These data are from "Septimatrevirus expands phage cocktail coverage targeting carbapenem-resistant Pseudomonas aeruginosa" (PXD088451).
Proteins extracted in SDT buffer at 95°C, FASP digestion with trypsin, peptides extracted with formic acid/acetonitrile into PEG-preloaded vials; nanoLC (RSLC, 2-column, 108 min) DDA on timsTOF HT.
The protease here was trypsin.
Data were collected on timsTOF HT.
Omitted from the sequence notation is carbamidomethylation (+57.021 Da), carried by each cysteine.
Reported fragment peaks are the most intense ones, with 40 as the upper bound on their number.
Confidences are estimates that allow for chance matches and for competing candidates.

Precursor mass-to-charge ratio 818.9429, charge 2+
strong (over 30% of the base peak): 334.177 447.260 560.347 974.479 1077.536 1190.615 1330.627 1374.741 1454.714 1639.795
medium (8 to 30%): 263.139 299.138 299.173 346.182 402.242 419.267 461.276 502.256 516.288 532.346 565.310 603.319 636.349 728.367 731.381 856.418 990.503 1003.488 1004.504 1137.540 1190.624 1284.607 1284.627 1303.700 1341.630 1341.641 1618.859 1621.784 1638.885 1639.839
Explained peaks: y(3) at 402.242, y(4) at 565.310, y(5) at 636.349, y(9) at 990.503, y(10) at 1077.536, y(11) at 1190.615, y(12) at 1303.700, y(13) at 1374.741, b(2) at 263.139, b(3) at 334.177, b(4) at 447.260, b(5) at 560.347, a(4) at 419.267, int. IAYI at 461.276
Peptide call: YVALISN[Ammonia-loss]GSIAYINR [70%]